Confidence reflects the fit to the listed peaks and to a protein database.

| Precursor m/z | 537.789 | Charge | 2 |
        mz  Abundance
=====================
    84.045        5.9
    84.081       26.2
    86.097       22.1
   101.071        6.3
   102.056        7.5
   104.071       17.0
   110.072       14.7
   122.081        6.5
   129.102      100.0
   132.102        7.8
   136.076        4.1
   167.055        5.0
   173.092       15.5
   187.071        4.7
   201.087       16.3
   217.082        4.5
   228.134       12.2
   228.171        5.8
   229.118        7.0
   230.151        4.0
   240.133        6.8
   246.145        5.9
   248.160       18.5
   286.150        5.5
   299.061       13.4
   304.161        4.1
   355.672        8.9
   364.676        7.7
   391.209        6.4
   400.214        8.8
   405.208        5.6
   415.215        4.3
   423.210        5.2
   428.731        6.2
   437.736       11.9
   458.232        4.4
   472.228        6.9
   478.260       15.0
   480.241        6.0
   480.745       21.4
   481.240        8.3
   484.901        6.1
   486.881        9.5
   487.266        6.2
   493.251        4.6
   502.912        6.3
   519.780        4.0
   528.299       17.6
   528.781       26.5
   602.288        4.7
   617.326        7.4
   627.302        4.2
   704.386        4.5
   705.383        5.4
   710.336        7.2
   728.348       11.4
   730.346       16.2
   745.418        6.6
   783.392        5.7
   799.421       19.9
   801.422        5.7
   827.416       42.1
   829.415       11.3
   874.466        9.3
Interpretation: REHFGTVKT (very high, 99%)
Modifications: none; Calculated monoisotopic mass: 1073.5618 Da; Intensity explained: 33%; Backbone bonds with an ion: 6 of 8; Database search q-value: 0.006; Protein: Translin (TSN, Q15631)
Fragment matches: 827.416 -> b7; 528.781 -> p-18^2+; 84.081 -> Imm-K-17; 799.421 -> a7; 248.160 -> y2; 478.260 -> b8^2+; 110.072 -> Imm-H; 728.348 -> b6; 355.672 -> b6-18^2+; 364.676 -> b6^2+; 102.056 -> y1-18; 710.336 -> b6-18; 84.045 -> Imm-E-18; 405.208 -> b7-18^2+; 286.150 -> b2; 423.210 -> b3; 627.302 -> b5; 230.151 -> y2-18

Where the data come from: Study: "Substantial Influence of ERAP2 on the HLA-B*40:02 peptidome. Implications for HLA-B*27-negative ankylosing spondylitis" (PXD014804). The sample analysed here came from Homo sapiens. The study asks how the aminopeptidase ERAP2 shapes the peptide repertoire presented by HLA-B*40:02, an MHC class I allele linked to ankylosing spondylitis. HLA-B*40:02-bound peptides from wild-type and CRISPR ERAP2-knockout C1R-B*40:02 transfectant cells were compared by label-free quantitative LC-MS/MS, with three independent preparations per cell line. The sample: strain: HMy2.C1R transfected with HLA-B*40:02; material: B lymphoblastoid cells; extract: HLA class I-bound peptides (W6/32 immunoaffinity, acid elution). These peptides were analyzed without prior protease digestion. Fragmentation: HCD; instrument: Q Exactive.